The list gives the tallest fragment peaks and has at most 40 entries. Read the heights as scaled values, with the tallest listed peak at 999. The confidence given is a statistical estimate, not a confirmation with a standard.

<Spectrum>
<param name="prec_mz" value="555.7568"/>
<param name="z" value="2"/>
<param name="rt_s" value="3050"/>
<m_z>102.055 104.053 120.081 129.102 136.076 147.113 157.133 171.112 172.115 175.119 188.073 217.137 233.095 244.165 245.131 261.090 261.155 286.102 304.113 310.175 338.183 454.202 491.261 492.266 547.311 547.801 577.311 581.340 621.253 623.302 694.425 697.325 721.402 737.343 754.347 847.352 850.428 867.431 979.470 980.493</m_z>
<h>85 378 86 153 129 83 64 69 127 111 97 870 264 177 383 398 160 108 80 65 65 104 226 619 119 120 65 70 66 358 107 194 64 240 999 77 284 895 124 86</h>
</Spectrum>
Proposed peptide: MEINPSEYK (99%)
Chemical formula: C48H75N11O17S
Precursor error: -6.5 ppm
Explained intensity: 29%
Termini: one end was not made by the enzyme
Fragment assignments:
- b2+, 261.090
- imm M, 104.053
- y5+, 623.302
- y7+, 850.428
- a2+, 233.095
- y6+, 737.343
- y1-H2O+, 129.102
- imm Y, 136.076
- y8+, 979.470
- imm E, 102.055
- y1+, 147.113
- y2+, 310.175

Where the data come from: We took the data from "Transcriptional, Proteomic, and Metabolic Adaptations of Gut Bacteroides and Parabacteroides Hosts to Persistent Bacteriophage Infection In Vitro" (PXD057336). Proteins were subjected to digestion with trypsin. Tandem mass spectra were obtained on Orbitrap Exploris 480 by means of HCD fragmentation.